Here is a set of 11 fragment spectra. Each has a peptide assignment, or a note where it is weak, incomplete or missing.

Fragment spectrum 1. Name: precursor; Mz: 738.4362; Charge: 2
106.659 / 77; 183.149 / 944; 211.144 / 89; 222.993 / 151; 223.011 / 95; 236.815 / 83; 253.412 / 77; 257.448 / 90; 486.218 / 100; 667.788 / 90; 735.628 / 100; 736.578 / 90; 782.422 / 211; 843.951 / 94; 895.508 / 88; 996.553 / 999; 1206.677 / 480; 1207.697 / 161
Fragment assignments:
- y6, 782.422
- y7 +L, 895.508
- y8 +T, 996.553
- y10 +PI, 1206.677
- int. IP-CO, 183.149
- int. IP, 211.144
Call: VGIPITLSILYMR (90%)

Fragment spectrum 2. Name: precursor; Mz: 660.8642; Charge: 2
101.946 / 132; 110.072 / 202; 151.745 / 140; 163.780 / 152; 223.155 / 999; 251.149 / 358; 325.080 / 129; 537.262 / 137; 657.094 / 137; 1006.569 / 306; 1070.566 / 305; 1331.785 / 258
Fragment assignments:
- y10, 1070.566
- b2 +HI, 251.149
- a2, 223.155
- imm H, 110.072
Call: HITAGHGIM(ox)LVR (60%)

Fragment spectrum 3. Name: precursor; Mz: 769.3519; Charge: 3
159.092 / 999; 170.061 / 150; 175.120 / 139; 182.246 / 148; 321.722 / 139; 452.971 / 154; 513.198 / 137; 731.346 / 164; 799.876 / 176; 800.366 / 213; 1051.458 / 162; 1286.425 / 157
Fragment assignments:
- y1 +R, 175.120
- y11++, 731.346
- y12++ +H, 799.876
- imm W, 159.092
Call: WTQYEHTEEDRFIQHMR (60%)

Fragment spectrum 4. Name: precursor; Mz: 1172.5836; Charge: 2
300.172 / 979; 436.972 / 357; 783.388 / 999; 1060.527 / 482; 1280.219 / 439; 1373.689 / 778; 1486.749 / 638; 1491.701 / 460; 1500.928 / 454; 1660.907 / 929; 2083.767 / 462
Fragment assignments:
- y7, 783.388
- y13, 1486.749
- b2 +IW, 300.172
Call: IWTTDQLNAELYIMGSYGLR (60%)

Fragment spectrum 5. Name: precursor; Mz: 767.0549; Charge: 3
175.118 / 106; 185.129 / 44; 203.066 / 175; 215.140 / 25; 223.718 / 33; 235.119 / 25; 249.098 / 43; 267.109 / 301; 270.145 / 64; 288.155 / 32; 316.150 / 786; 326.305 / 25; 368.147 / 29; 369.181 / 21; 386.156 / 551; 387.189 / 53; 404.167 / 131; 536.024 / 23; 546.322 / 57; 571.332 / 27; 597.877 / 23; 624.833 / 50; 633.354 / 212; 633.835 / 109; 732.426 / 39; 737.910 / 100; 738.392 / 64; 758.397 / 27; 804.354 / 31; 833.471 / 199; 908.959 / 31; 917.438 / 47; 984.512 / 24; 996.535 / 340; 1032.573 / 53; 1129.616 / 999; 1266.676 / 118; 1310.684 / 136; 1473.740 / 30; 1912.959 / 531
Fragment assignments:
- y5, 546.322
- y6 +S, 633.354
- y7 +V, 732.426
- y8 +T, 833.471
- y9 +Y, 996.535
- y12 +SNI, 1310.684
- y13 +Y, 1473.740
- y18, 1912.959
- b2 +SD, 203.066
- b3 +L, 316.150
- b4 +A, 387.189
- b4-H2O, 369.181
- a3, 288.155
- int. LA, 185.129
Call: SDLAPSGPTYSNIYTVSAAKEK (90%)

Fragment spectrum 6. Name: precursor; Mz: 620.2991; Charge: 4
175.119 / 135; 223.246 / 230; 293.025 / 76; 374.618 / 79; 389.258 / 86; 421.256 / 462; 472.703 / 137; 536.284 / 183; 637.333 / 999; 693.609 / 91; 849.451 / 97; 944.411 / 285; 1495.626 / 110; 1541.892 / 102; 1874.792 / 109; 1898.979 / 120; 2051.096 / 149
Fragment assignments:
- y1 +R, 175.119
- y3 +FV, 421.256
- y4 +D, 536.284
- y5 +T, 637.333
- b8, 944.411
- b8++, 472.703
Call: AFRDMAHDPSIVDEGTVTDFVR (60%)

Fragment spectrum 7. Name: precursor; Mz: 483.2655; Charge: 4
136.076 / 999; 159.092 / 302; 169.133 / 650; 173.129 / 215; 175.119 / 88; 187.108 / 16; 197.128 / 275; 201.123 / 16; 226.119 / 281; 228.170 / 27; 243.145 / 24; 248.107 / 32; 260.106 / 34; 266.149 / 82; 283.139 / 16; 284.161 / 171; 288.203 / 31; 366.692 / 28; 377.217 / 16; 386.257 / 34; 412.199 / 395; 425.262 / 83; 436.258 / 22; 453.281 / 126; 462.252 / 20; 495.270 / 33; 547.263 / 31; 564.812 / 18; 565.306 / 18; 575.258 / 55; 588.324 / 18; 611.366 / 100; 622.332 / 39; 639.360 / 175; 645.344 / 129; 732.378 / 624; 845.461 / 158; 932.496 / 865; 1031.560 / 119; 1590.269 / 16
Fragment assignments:
- y1 +R, 175.119
- y2 +I, 288.203
- y3 +H, 425.262
- y4 +Y, 588.324
- y5 +G, 645.344
- y6 +S, 732.378
- y6++, 366.692
- y7 +I, 845.461
- y8 +S, 932.496
- y9 +V, 1031.560
- y10++ +P, 564.812
- b2 +KV, 228.170
- b4 +PQ, 453.281
- b5 +W, 639.360
- b4-NH3, 436.258
- b5-NH3, 622.332
- a5, 611.366
- int. VP-CO, 169.133
- int. SI-CO, 173.129
- int. VS, 187.108
- int. VP, 197.128
- int. SI, 201.123
- int. PQ, 226.119
- int. PVS-H2O, 266.149
- int. PVS, 284.161
- int. PQW, 412.199
- int. PQWY, 575.258
- imm Y, 136.076
- imm W, 159.092
Call: KVPQWYPVSISGYHIR (99%)

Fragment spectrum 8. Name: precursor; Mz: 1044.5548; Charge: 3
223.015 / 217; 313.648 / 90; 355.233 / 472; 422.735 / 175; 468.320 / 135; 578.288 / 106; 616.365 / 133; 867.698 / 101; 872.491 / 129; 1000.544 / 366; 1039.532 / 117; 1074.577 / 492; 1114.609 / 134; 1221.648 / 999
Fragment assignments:
- y6, 616.365
- y12, 1074.577
- y13 +F, 1221.648
- b3 +IIQ, 355.233
- b4 +I, 468.320
- b7 +FQE, 872.491
- b9 +AG, 1000.544
Call: IIQIFQEAGLPDGALNMVFGSGGTVGAEIVK (60%)

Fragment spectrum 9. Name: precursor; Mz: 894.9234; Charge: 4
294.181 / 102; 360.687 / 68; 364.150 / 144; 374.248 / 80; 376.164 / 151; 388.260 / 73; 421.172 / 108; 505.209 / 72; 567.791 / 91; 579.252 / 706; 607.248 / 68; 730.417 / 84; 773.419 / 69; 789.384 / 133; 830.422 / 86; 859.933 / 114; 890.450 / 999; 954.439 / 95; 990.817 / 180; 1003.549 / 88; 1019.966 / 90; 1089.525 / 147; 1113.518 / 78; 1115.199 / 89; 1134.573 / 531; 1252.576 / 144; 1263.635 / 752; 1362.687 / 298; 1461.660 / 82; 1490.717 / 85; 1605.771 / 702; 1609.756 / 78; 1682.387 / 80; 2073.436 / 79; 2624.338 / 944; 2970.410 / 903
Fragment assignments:
- y3 +ARK, 374.248
- y6 +NEL, 730.417
- y7 +C(cam), 890.450
- y8 +I, 1003.549
- y9 +M, 1134.573
- y9++, 567.791
- y10 +E, 1263.635
- y11 +V, 1362.687
- y12 +Q, 1490.717
- y13 +D, 1605.771
- y14++ +I, 859.933
- y25, 2970.410
- y25+++, 990.817
- b3 +YAE, 364.150
- b4 +G, 421.172
- b5 +W, 607.248
- a5, 579.252
Call: YAEGWPGERVYAGC(cam)VYIDQVEMIC(cam)NELARK (90%)

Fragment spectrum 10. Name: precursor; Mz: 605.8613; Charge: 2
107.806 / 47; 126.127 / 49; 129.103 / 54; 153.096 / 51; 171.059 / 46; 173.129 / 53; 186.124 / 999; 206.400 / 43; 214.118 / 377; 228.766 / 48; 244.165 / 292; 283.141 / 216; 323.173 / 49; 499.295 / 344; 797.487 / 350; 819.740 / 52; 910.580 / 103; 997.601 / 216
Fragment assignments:
- y2 +PK, 244.165
- y8, 797.487
- y9 +I, 910.580
- y10 +S, 997.601
- b2 +NV, 214.118
- y1-H2O, 129.103
- b3-H2O, 283.141
- a2, 186.124
Call: NVSIGKLPSAPK (90%)

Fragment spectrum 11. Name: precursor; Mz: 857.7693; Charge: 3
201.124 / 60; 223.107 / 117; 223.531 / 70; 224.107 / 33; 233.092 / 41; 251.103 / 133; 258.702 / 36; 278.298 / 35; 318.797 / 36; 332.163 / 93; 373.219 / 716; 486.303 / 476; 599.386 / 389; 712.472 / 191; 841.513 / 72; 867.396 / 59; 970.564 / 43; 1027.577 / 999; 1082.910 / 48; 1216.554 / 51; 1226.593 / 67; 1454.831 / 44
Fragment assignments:
- y3 +PTR, 373.219
- y4 +I, 486.303
- y5 +L, 599.386
- y6 +L, 712.472
- y7 +E, 841.513
- y8 +E, 970.564
- y9 +G, 1027.577
- y13, 1454.831
- b2 +YS, 251.103
- b11, 1216.554
- b2-H2O, 233.092
- b3-H2O, 332.163
- a2, 223.107
- int. TV, 201.124
Call: YSVDDSAEHLVQTVGEELLIPTR (90%)

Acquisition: Taxonomy: Nitrososphaera viennensis EN76. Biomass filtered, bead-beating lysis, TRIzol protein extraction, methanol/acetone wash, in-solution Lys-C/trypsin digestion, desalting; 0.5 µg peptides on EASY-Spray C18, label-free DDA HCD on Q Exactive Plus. Digestion protease: trypsin. These spectra were measured on Q Exactive Plus. Processing: isotope clusters collapsed and converted to charge 1; other peaks left as measured.